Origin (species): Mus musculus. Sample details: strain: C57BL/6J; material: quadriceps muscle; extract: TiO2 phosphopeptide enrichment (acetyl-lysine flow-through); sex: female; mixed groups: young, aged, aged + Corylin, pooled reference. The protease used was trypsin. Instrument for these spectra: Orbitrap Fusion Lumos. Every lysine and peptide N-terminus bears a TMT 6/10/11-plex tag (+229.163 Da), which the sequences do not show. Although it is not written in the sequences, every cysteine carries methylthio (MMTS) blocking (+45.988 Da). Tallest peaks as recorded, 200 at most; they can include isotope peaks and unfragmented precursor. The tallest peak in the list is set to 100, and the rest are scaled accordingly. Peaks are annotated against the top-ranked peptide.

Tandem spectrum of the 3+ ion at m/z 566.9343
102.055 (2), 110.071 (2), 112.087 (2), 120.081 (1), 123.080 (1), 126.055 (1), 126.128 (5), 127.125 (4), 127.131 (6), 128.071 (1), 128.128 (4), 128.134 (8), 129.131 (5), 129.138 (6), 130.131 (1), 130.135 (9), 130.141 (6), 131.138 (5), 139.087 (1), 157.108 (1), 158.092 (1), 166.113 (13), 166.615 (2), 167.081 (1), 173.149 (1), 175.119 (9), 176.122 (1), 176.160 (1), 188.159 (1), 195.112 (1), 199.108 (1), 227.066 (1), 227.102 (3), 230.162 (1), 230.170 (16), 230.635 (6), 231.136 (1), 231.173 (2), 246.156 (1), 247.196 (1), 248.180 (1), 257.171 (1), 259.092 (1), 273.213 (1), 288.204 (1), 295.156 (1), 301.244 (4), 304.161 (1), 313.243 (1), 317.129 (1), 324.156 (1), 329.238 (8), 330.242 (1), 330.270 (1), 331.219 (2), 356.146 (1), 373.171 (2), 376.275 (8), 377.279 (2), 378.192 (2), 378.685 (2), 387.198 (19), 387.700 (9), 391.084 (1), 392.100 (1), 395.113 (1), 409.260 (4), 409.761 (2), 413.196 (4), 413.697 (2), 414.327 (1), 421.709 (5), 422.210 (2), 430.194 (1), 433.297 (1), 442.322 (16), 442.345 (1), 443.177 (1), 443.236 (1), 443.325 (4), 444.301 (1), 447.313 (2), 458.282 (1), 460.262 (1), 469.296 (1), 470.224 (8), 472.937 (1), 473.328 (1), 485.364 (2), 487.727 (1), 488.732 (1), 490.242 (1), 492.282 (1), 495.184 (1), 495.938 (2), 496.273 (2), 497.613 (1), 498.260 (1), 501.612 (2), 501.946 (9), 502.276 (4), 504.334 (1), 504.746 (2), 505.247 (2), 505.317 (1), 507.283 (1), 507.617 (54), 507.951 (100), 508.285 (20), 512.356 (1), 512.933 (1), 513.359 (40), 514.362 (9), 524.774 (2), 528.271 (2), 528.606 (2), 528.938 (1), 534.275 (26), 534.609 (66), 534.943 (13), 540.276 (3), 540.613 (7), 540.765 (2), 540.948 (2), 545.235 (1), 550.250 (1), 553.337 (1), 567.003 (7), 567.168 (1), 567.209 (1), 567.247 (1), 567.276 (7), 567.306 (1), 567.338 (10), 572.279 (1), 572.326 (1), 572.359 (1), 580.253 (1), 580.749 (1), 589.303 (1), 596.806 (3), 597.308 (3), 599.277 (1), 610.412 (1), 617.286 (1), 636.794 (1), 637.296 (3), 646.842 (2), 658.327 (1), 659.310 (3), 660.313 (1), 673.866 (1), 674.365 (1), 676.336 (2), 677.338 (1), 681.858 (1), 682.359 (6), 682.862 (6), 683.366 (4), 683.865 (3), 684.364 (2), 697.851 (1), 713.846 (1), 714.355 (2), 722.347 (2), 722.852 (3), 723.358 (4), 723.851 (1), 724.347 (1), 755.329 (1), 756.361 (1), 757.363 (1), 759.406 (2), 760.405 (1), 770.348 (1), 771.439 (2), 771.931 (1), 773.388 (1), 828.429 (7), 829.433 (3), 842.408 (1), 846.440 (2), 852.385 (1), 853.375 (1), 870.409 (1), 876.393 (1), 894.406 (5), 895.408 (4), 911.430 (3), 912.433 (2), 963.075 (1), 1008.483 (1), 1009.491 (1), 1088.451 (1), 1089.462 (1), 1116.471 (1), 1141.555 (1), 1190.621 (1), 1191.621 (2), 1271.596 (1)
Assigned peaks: immonium E = 102.055, immonium R-NH3 = 112.087, reporter = 126.128, reporter = 127.125, reporter = 127.131, reporter = 128.128, reporter = 128.134, reporter = 129.131, reporter = 129.138, reporter = 130.131, reporter = 130.135, reporter = 130.141, reporter = 131.138, y1-H2O = 157.108, y1-NH3 = 158.092, y2++ = 166.113, y2++ 13C = 166.615, y1 = 175.119, y1 13C = 176.122, whole tag = 230.170, y3++ = 230.635, y3++ 13C = 231.136, whole tag 13C = 231.173, y4++ = 295.156, a1 = 301.244, b1 = 329.238, b1 13C = 330.242, y2 = 331.219, y6-H2O++ = 378.192, y6-NH3++ = 378.685, y6++ = 387.198, y6++ 13C = 387.700, a2 = 414.327, y7-H3PO4++ = 421.709, y7-H3PO4++ 13C = 422.210, b2 = 442.322, int PSEE = 443.177, y3-NH3 = 443.236, y3 = 460.262, a3 = 485.364, b3 = 513.359, b3 13C = 514.362, prec-H3PO4+++ = 534.275, y4-NH3 = 572.279, y10-H3PO4++ = 580.253, y4 = 589.303, int PSEER = 599.277, b4 = 610.412, y11-H3PO4++ = 636.794, y5-H2O = 658.327, y5-NH3 = 659.310, y5-NH3 13C = 660.313, y5 = 676.336, y5 13C = 677.338, y6-NH3 = 756.361, y6-NH3 13C = 757.363, b5 = 759.406, b5 13C = 760.405, y6 = 773.388, b6-H3PO4 = 828.429, b6-H3PO4 13C = 829.433, y7-H3PO4 = 842.408, y9-H3PO4 = 1088.451, y9-H3PO4 13C = 1089.462, b9-H3PO4 = 1141.555
Proposed sequence: VLAPCS(ph)PSEERR, probability 0.98
Theoretical neutral mass: 1697.7833 Da | Precursor mass error: -1.3 ppm | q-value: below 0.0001